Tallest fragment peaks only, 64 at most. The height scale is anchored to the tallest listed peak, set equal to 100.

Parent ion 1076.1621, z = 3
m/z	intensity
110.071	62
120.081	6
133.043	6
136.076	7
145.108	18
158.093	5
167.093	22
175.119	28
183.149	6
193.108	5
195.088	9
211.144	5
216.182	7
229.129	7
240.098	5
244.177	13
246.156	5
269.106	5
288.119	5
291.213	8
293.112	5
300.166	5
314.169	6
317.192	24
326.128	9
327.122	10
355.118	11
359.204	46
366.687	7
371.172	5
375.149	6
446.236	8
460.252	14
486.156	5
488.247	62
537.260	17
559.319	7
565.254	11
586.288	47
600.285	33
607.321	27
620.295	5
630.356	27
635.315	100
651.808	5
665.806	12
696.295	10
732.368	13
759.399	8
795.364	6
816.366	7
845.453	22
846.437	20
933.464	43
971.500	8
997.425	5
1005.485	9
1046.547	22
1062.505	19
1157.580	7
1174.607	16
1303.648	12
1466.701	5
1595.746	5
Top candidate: (itraq4)-VDEFPLC(cam)GHMVSDEYEQLSSEALEAAR (99%)
PTMs: an iTRAQ 4-plex tag on the N-terminus and carbamidomethylation on C7; Elemental formula: C135[13C]3H212N35[15N]O49S2; Monoisotopic mass: 3225.4716 Da; Error: -2.2 ppm; Neutral mass: 3225.464 Da
Marked peaks:
175.119  y1
246.156  y2
317.192  y3
446.236  y4
559.319  y5
630.356  y6
759.399  y7
846.437  y8
933.464  y9
1046.547  y10
1174.607  y11
1303.648  y12
1466.701  y13
1595.746  y14
244.177  b1
359.204  b2
488.247  b3
635.315  b4
732.368  b5
845.453  b6
1005.485  b7
1062.505  b8
600.285  b9 2+
665.806  b10 2+
816.366  b13 2+
158.093  y1-NH3
229.129  y2-NH3
300.166  y3-NH3
1157.580  y11-NH3
216.182  a1
460.252  a3
607.321  a4
167.093  GH-CO internal
183.149  PL-CO internal
195.088  GH internal
211.144  PL internal
269.106  HM internal
288.119  SEA internal
293.112  EY internal
314.169  EAL internal
326.128  GHM internal
355.118  C(cam)GH internal
371.172  PLC(cam) internal
375.149  SSEA internal
486.156  C(cam)GHM internal
565.254  PLC(cam)GH internal
696.295  PLC(cam)GHM internal
110.071  immonium H
120.081  immonium F
133.043  immonium C(cam)
136.076  immonium Y
145.108  cleaved tag

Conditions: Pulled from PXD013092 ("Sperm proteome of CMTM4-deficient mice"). Sample source (organism): Mus musculus. Sample details: material: sperm; itraq mix: Cmtm4 knockout and wild type. Peptides were produced with trypsin as the protease. Mass spectrometer used: Q Exactive.